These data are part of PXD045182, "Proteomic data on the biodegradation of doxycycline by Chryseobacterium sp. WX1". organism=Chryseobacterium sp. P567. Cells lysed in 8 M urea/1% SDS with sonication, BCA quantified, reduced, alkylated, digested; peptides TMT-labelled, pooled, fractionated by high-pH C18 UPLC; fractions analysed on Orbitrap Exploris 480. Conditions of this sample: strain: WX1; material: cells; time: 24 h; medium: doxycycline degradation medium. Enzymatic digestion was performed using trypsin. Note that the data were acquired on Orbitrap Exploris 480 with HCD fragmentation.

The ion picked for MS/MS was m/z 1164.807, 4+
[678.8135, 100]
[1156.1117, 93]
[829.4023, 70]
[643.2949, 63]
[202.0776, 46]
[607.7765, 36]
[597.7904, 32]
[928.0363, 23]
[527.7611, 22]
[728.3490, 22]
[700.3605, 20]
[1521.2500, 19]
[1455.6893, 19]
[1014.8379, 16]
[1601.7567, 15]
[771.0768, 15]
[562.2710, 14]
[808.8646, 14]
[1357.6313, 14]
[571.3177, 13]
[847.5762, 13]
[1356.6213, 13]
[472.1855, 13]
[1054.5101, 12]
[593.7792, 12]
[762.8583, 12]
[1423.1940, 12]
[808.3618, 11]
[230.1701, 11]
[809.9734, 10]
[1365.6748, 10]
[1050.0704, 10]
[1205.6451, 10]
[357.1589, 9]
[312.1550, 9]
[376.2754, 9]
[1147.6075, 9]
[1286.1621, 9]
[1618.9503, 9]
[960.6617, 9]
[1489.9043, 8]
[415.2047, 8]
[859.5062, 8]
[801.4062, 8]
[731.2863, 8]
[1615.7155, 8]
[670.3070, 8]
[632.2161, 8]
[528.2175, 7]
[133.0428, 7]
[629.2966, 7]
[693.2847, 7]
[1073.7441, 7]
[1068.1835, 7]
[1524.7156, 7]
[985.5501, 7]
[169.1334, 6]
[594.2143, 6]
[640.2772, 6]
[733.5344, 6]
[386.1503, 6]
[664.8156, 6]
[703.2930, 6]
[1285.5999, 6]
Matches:
#1 (+229.16)-GFHEEPQC(+57.02)AAVC(+57.02)PVDC(+57.02)C(+57.02)VPDEDHVESEEALLNK(+229.16)K(+229.16), probability 99%
PTMs: a TMT 6/10/11-plex tag on the N-terminus, carbamidomethylation on C8, carbamidomethylation on C12, carbamidomethylation on C16, carbamidomethylation on C17, a TMT 6/10/11-plex tag on K33 and a TMT 6/10/11-plex tag on K34 | Calculated monoisotopic mass: 4655.2009 Da | Share of listed intensity explained: 79% | Bond coverage: 24 of 33 | Order taken from the database: G1-H3, P6-Q7, P13-V14, P19-D20, S26-A29
Fragment assignments:
[678.8135, 100] "b10^2"
[1156.1117, 93] "y16^2"
[829.4023, 70] "b5"
[643.2949, 63] "b9^2"
[202.0776, 46] "n/a"
[607.7765, 36] "b8^2"
[597.7904, 32] "n/a"
[928.0363, 23] "y12^2"
[527.7611, 22] "b7^2"
[728.3490, 22] "b11^2"
[700.3605, 20] "b4"
[1521.2500, 19] "y22^2"
[1455.6893, 19] "b11"
[1014.8379, 16] "n/a"
[1601.7567, 15] "n/a"
[771.0768, 15] "y16^3"
[562.2710, 14] "n/a"
[808.8646, 14] "b12^2 13C"
[1357.6313, 14] "b10 13C"
[571.3177, 13] "b3"
[847.5762, 13] "y3"
[1356.6213, 13] "b10"
[472.1855, 13] "int C(+57.02)PVD"
[1054.5101, 12] "b7"
[593.7792, 12] "n/a"
[762.8583, 12] "n/a"
[1423.1940, 12] "y20^2"
[808.3618, 11] "b12^2"
[230.1701, 11] "cleaved tag"
[809.9734, 10] "y10^2"
[1365.6748, 10] "y19^2"
[1050.0704, 10] "y14^2"
[1205.6451, 10] "y17^2"
[357.1589, 9] "int VC(+57.02)P"
[312.1550, 9] "int PVD"
[376.2754, 9] "y1"
[1147.6075, 9] "y16-NH3^2"
[1286.1621, 9] "n/a"
[1618.9503, 9] "y10"
[960.6617, 9] "y4"
[1489.9043, 8] "y9"
[415.2047, 8] "b5^2"
[859.5062, 8] "y11^2"
[801.4062, 8] "a5"
[731.2863, 8] "int PVDC(+57.02)C(+57.02)V"
[1615.7155, 8] "b12"
[670.3070, 8] "n/a"
[632.2161, 8] "int PVDC(+57.02)C(+57.02)"
[528.2175, 7] "n/a"
[133.0428, 7] "imm. C(cam)"
[629.2966, 7] "n/a"
[693.2847, 7] "int PDEDHV"
[1073.7441, 7] "y5"
[1068.1835, 7] "n/a"
[1524.7156, 7] "n/a"
[985.5501, 7] "y13^2"
[169.1334, 6] "n/a"
[594.2143, 6] "int PDEDH"
[640.2772, 6] "n/a"
[733.5344, 6] "y2"
[386.1503, 6] "int PQC(+57.02)"
[664.8156, 6] "n/a"
[703.2930, 6] "n/a"
[1285.5999, 6] "n/a"